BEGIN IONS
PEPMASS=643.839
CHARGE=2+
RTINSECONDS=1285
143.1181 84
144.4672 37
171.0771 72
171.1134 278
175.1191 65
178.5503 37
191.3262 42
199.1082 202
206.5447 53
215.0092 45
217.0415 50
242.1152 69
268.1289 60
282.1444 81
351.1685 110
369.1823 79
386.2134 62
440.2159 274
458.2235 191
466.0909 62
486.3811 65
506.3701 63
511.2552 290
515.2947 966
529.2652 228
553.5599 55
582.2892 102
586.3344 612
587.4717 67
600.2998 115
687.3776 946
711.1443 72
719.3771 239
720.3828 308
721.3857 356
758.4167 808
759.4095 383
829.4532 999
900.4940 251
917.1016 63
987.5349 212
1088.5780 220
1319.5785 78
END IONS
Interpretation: TPTSAAATAPSGVR [99%]
Modifications: none | Formula: C53H91N17O20 | Explained intensity: 74% | Backbone bonds with an ion: 9 of 13 | Measured neutral mass: 1285.663 Da | Order not fixed by the main ion series: T1-P2, P10-V13
Marked peaks:
mz,ion
175.1191,y1
515.2947,y5
586.3344,y6
687.3776,y7
758.4167,y8
829.4532,y9
900.4940,y10
987.5349,y11
1088.5780,y12
199.1082,b2
458.2235,b5
529.2652,b6
600.2998,b7
282.1444,b3-H2O
369.1823,b4-H2O
440.2159,b5-H2O
511.2552,b6-H2O
582.2892,b7-H2O
171.1134,a2
242.1152,internal PSG

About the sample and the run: The sample originates from Homo sapiens. The spectra were recorded with HCD fragmentation.